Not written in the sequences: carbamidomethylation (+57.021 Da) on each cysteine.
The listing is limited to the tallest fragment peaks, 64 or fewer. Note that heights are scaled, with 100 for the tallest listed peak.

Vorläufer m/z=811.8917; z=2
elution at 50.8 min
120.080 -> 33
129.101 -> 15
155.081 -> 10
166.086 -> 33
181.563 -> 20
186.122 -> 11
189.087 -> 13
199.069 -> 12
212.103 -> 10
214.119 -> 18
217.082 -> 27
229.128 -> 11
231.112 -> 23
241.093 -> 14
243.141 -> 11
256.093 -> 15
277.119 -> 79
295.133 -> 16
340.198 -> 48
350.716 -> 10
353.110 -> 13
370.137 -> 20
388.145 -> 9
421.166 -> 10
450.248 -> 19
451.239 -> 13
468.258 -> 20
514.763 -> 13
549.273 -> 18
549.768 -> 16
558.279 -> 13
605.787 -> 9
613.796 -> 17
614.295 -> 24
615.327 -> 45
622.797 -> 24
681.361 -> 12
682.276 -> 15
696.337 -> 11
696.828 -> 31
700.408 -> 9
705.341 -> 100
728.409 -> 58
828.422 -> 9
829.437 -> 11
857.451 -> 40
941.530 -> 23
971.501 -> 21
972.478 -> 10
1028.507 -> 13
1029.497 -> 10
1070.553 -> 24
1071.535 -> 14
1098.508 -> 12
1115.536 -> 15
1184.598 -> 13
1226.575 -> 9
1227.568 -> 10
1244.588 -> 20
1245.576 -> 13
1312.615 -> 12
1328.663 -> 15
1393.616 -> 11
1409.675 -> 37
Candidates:
- GGVPGGKQFIENGSEF, 99%
Modified residues: none; Elemental formula: C72H107N19O24; Matched intensity: 49%; Bond coverage: 9 of 15; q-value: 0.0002; Observed mass: 1621.769 Da; Stretches of unproven order: G1-V3, G5-Q8, G13-S14
Fragment annotation: 120.080 imm. F; 166.086 y1; 186.122 a3; 212.103 internal-PGG; 214.119 b3; 277.119 y2-H2O; 295.133 y2; 340.198 internal-PGGK; 388.145 internal-ENGS; 421.166 y4-H2O; 468.258 internal-PGGKQ; 615.327 internal-PGGKQF; 681.361 b8; 682.276 y6; 696.337 y13-H2O^2; 696.828 y13-NH3^2; 705.341 y13^2; 828.422 b9; 941.530 b10; 1070.553 b11; 1184.598 b12; 1312.615 y12; 1328.663 b14; 1409.675 y13

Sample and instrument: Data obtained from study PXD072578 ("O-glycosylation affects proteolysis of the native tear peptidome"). Organism(s): Homo sapiens. Endogenous (native) tear fluid peptides were profiled to characterise circulating O-glycopeptides and how O-glycan proximity affects proteolytic cleavage. Tear fluid from two individual donors and one pooled sample was analysed label-free without enzymatic digestion. Recorded for this sample: material: tear fluid; extract: endogenous peptides (10 kDa filtrate). The peptides were not produced by a protease digestion step. The peptide ions were fragmented by HCD; the mass spectrometer was Orbitrap Eclipse.